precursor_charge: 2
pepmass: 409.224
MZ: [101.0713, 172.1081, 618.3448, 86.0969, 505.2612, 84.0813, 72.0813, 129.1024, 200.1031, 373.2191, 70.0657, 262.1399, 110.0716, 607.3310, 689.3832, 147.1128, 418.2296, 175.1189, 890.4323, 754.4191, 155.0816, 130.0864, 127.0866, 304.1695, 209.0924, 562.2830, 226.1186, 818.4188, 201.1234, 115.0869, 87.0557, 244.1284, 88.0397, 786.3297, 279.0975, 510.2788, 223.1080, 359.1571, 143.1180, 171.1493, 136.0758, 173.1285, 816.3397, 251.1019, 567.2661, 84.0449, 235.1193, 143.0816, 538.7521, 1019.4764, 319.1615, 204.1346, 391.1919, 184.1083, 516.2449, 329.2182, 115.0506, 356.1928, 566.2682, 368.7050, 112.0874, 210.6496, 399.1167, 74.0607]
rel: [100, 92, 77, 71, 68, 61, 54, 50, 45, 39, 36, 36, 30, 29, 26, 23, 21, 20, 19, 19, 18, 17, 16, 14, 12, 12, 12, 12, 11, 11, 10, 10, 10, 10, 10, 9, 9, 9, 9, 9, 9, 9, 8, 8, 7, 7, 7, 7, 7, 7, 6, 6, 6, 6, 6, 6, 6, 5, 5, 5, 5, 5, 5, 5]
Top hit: QALDDKK
How sure: moderate
Other possibilities: QALDKDK (very low)
Neutral mass: 816.433 Da
Peak annotations (first sequence): 84.0449 -> imm. Q-NH3; 84.0813 -> imm. K-NH3; 86.0969 -> imm. L/I; 88.0397 -> imm. D; 101.0713 -> a1+; 129.1024 -> y1-H2O+; 130.0864 -> y1-NH3+; 147.1128 -> y1+; 172.1081 -> a2+; 200.1031 -> b2+; 244.1284 -> y4-H2O++; 359.1571 -> internal DDK; 505.2612 -> y4+; 618.3448 -> y5+; 689.3832 -> y6+

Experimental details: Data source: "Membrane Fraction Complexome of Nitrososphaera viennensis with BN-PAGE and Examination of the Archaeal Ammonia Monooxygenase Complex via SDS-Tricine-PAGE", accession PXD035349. Species sampled: Nitrososphaera viennensis EN76. Membrane fractions were isolated by ultracentrifugation, solubilised with DDM and separated by 3-12% BN-PAGE or 15% SDS-Tricine-PAGE. Gel bands were reduced, alkylated and digested with trypsin, chymotrypsin or GluC, then desalted on C18 StageTips. Analysis by nanoLC-MS/MS on a Q Exactive HF-X with HCD. Sample details: strain: EN76; material: membrane fraction; medium: freshwater medium with ammonium chloride and pyruvate; setting: continuous bioreactor culture; extract: n-dodecyl-beta-D-maltoside solubilised membrane proteins, gel bands. Protease used: trypsin. Processing: isotope clusters collapsed and converted to charge 1; other peaks left as measured.